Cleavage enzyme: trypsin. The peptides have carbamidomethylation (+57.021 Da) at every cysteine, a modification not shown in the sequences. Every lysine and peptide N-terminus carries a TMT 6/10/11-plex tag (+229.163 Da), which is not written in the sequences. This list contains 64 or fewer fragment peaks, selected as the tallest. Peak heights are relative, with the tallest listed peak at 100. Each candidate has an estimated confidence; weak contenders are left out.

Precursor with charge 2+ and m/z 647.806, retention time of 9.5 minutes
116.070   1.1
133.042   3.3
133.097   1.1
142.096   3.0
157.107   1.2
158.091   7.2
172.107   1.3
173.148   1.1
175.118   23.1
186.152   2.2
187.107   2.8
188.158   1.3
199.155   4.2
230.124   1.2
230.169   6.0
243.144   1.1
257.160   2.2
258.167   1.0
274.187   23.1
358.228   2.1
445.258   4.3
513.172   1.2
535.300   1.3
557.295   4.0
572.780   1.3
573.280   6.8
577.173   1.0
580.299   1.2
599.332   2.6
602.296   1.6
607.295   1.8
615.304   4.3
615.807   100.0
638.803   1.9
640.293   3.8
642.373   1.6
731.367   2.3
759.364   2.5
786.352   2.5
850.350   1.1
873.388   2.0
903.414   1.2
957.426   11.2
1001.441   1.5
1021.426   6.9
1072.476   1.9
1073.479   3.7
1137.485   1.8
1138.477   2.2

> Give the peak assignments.
  175.118 y1
  274.187 y2
  850.350 y7
  358.228 b2
  445.258 b3
  599.332 b5
  759.364 b6
  1021.426 b8
  157.107 y1-H2O
  158.091 y1-NH3
  257.160 y2-NH3
  786.352 y7-CH4SO
  873.388 y8-CH4SO
  957.426 b8-CH4SO
  731.367 a6
  615.807 parent-CH4SO^2+
  638.803 parent-H2O^2+
  577.173 int PGCM[Oxidation]D
  133.042 imm(C(cam))
  230.169 tag ion

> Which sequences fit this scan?
  GASPGCM[Oxidation]DVR (confidence 0.99)

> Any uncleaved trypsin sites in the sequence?
None.

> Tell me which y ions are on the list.
y1, y2 and y7.